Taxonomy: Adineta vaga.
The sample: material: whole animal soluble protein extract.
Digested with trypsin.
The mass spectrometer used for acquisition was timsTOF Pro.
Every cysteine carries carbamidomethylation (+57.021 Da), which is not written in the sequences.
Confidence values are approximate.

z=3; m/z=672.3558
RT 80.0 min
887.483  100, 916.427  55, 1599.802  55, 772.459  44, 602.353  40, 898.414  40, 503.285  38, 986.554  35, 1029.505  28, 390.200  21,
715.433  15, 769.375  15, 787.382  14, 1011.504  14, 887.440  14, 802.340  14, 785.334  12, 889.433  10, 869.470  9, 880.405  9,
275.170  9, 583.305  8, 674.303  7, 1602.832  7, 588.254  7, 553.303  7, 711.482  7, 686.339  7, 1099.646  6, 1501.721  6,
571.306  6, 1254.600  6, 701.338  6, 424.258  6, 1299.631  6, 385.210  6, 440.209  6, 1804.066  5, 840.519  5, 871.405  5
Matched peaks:
275.170 y2+ +QK
390.200 y3+ +D
503.285 y4+ +L
602.353 y5+ +V
715.433 y6+ +L
772.459 y7+ +G
887.483 y8+ +D
986.554 y9+ +V
1099.646 y10+ +L
571.306 b6+
686.339 b7+ +D
787.382 b8+ +T
916.427 b9+ +E
1029.505 b10+ +L
869.470 y8-H2O+
424.258 b5-H2O+
553.303 b6-H2O+
769.375 b8-H2O+
898.414 b9-H2O+
1011.504 b10-H2O+
385.210 internal LVDG
Match: LGGTIEDTELVDGLVLDQK (99%)
Mods: none | Elemental formula: C87H147N21O33 | Theoretical neutral mass: 2014.0470 Da | Error: -0.7 ppm | Intensity explained: 72% | Bond coverage: 12 of 18 | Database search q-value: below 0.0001 | Precursor neutral mass: 2014.046 Da | Order taken from the database: L1-E6, Q18-K19